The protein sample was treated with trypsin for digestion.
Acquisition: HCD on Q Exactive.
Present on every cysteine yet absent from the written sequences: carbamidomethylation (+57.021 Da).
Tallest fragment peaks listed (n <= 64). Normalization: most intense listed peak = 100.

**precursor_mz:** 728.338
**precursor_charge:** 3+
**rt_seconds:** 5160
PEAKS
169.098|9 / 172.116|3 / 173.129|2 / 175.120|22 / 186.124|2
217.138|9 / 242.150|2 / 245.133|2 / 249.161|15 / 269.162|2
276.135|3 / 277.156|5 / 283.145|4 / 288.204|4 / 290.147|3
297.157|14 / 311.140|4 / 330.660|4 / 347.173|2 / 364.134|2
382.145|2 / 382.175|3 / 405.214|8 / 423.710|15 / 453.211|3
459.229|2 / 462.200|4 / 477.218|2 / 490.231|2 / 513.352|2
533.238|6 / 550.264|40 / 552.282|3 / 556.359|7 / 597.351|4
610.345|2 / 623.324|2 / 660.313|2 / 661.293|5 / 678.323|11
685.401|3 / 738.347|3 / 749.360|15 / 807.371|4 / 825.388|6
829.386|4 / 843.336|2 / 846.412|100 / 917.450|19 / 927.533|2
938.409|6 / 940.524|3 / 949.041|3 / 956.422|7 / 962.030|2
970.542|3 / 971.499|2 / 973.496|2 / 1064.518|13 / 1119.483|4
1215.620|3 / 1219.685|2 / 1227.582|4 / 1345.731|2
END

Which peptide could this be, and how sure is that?
* YIQFADSMYFAPAQPYDR - 99%

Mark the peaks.
846.412 = y7, 550.264 = y4, 175.120 = y1, 917.450 = y8, 749.360 = y6, 423.710 = y7^2, 249.161 = a2, 297.157 = int PAQ, 1064.518 = y9, 678.323 = y5, 169.098 = int AP, 405.214 = b3, 956.422 = b8, 533.238 = y4-NH3, 825.388 = b7, 938.409 = b8-H2O, 661.293 = y5-NH3, 277.156 = b2, 462.200 = int QFAD, 1227.582 = y10, 1119.483 = b9, 311.140 = int YF, 807.371 = b7-H2O, 283.145 = int YF-CO, 330.660 = y5-H2O^2, 829.386 = y7-NH3, 290.147 = y2, 738.347 = b6, 552.282 = b4, 453.211 = y3, 276.135 = int QF, 382.175 = int YFA, 242.150 = int IQ, 347.173 = int QFA, 364.134 = int SMY-H2O, 459.229 = y8^2, 382.145 = int SMY, 623.324 = b5, 660.313 = y5-H2O

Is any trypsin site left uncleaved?
No, none.

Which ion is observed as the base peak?
The peak at m/z 846.412 is assigned to y7, which represents the last 7 residues (PAQPYDR), charge 1+.

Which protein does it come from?
Methyl-coenzyme M reductase subunit gamma (mcrG, A0A2L1CBG2), residues 87 to 104; it is shared, with other genes numbering 5.